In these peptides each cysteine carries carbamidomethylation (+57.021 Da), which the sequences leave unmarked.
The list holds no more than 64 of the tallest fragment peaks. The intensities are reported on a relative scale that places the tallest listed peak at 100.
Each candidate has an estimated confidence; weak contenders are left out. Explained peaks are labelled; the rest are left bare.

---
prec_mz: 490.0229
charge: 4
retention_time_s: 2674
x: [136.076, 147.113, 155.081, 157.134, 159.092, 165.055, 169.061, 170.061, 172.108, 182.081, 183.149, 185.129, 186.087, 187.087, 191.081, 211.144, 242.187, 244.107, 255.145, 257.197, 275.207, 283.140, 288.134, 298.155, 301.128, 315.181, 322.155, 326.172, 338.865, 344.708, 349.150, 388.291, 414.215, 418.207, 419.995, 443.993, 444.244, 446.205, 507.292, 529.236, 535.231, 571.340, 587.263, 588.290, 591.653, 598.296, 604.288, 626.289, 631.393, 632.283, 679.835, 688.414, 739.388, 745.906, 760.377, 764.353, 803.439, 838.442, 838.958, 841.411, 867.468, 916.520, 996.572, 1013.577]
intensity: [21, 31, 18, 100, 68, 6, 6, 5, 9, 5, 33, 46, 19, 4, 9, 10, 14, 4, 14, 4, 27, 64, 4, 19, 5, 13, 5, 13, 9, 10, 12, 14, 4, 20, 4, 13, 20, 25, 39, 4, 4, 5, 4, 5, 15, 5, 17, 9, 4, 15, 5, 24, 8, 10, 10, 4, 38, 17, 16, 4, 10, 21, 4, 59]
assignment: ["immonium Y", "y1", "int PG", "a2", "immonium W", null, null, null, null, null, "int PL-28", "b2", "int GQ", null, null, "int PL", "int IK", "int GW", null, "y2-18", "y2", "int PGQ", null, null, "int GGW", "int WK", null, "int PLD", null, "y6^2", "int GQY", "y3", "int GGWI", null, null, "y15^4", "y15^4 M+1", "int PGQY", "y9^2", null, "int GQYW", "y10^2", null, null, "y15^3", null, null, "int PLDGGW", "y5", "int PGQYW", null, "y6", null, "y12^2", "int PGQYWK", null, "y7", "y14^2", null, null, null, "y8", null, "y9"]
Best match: LAPGQYWKPLDGGWIKK (firm, 99%)
Mass error: +0.2 ppm; Matched intensity: 81%; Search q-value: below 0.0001

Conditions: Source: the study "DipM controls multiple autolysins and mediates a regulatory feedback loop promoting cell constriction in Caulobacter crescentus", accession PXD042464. Sample organism: Caulobacter vibrioides. Sample conditions: strain: NA1000 derivative; material: cells; extract: anti-FLAG co-immunoprecipitation after formaldehyde crosslinking. The peptides result from digestion with trypsin. Instrument: Q Exactive Plus (fragmentation by HCD).